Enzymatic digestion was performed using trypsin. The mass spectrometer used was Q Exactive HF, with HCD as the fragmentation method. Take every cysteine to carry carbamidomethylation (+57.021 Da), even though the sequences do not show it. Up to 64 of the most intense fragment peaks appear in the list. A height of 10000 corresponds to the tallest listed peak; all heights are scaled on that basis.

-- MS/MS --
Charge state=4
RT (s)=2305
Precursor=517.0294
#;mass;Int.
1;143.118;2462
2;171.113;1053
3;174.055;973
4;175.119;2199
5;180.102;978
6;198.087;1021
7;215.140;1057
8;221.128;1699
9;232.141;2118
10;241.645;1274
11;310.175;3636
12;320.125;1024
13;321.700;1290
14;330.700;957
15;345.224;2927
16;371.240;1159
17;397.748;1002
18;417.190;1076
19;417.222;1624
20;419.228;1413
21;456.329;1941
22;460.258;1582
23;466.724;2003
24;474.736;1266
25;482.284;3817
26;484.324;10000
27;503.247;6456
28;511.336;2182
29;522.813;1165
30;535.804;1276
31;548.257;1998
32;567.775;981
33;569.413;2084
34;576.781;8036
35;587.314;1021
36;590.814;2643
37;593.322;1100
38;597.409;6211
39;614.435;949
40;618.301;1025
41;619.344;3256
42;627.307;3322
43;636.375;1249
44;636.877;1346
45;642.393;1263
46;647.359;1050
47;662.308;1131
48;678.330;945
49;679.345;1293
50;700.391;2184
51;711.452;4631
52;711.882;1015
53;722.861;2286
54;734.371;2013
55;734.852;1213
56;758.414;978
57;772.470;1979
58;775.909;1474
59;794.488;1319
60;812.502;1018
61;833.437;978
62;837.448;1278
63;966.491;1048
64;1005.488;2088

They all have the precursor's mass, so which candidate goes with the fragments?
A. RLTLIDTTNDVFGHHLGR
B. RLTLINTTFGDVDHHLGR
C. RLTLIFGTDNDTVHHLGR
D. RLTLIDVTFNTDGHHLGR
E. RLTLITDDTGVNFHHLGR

Answer B: RLTLINTTFGDVDHHLGR. Matched b and y fragment ions: 11 for A, 21 for B, 11 for C, 11 for D and 12 for E.

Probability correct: 99%
Fragment matches: 143.118 internal LG-CO | 171.113 internal LG | 175.119 y_1 | 215.140 internal LT | 232.141 y_2 | 241.645 y_4 2+ | 310.175 y_5 2+ | 320.125 internal FGD | 345.224 y_3 | 371.240 b_3 | 397.748 b_7-H2O 2+ | 417.222 y_7 2+ | 456.329 a_4 | 474.736 y_8 2+ | 482.284 y_4 | 484.324 b_4 | 503.247 y_9 2+ | 567.775 y_10-H2O 2+ | 569.413 a_5 | 576.781 y_10 2+ | 597.409 b_5 | 618.301 y_11-H2O 2+ | 619.344 y_5 | 627.307 y_11 2+ | 711.452 b_6 | 734.371 y_6 | 734.852 y_13 2+ | 794.488 b_7-H2O | 812.502 b_7 | 833.437 y_7 | 1005.488 y_9